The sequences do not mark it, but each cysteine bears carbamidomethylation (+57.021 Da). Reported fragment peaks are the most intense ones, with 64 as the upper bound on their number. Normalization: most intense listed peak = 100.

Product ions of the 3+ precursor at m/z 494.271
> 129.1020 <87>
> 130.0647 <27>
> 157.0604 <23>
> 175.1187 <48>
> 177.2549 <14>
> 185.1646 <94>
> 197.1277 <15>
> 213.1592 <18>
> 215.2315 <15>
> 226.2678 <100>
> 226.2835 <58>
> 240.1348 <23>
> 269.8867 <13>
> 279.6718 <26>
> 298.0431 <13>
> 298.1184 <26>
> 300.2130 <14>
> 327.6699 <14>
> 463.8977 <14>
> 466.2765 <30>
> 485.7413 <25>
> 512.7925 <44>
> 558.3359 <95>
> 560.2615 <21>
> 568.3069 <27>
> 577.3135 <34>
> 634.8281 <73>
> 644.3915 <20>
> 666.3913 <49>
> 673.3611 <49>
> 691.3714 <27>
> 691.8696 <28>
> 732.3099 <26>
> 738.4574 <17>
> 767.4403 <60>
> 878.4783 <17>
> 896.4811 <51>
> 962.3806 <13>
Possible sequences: {"VLDEKETTVYKR": 0.99}
Mods: none
Backbone bonds with an ion: 9 of 11
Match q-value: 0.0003
Protein match: Peptidase M24 domain-containing protein (CHLRE_13g604650v5, A8JAW4)
Order not fixed by the main ion series: T8-V9, Y10-K11
Peak assignments: {"y1": 175.1187, "a2": 185.1646, "b2": 213.1592, "y3": 466.2765, "y8++": 512.7925, "y9++": 577.3135, "y10++": 634.8281, "y5": 666.3913, "y11++": 691.3714, "y11++ iso1": 691.8696, "y6": 767.4403, "y7-H2O": 878.4783, "y7": 896.4811}

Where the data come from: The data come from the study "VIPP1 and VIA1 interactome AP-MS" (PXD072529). The study's record names Synechocystis sp. PCC 6803 and Chlamydomonas reinhardtii. The study identifies interaction partners of the chloroplast protein VIA1 and the thylakoid remodelling factor VIPP1, using FLAG and anti-VIPP1 co-immunoprecipitation with mass spectrometry in Chlamydomonas reinhardtii under standard and high light, in wild type and via1 backgrounds, with bead-only or untagged controls. A FLAG IP of a tagged VIA1 ortholog in Synechocystis sp. PCC 6803 tests conservation. Recorded for this sample: extract: co-immunoprecipitation eluate, in-gel trypsin digest. Protease used: trypsin. The peptide ions were fragmented by HCD.